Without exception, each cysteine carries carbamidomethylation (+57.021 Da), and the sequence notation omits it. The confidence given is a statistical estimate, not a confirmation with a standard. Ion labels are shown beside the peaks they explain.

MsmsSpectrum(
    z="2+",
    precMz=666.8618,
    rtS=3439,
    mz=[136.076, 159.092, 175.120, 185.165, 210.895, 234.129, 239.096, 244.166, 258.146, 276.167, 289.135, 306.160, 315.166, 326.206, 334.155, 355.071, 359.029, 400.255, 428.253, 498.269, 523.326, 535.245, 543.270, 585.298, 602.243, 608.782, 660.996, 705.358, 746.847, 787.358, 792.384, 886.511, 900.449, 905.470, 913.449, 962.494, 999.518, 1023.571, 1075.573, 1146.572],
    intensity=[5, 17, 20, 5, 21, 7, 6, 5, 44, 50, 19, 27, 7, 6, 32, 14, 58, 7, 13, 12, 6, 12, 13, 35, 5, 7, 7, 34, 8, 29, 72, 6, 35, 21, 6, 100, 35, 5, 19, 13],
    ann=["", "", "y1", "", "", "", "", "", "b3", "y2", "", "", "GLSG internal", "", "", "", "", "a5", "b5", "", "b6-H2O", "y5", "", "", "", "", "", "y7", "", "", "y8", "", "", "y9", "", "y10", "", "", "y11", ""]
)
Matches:
* SGLLGLSGLSGDTR (99%)
PTMs: none
Monoisotopic mass: 1331.7045 Da
Precursor mass error: +3.4 ppm
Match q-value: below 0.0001
Source protein: Acetate kinase (ackA, Q577H6)
Residues: 270-283
Taxon: Brucella abortus
Order taken from the database: S1-L3, G8-L9, S10-D12
Further peaks fit a co-eluting peptide: WFVLSDSPPER, 2+, precursor 666.84. Ions: b2 334.155, y4 498.269, y5 585.298, y7 787.358, y8 900.449, y9 999.518

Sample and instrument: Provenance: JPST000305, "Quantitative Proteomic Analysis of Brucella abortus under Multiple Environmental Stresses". The sample analysed here came from Brucella abortus. Peptides were produced with trypsin as the protease. Data were collected on Q Exactive.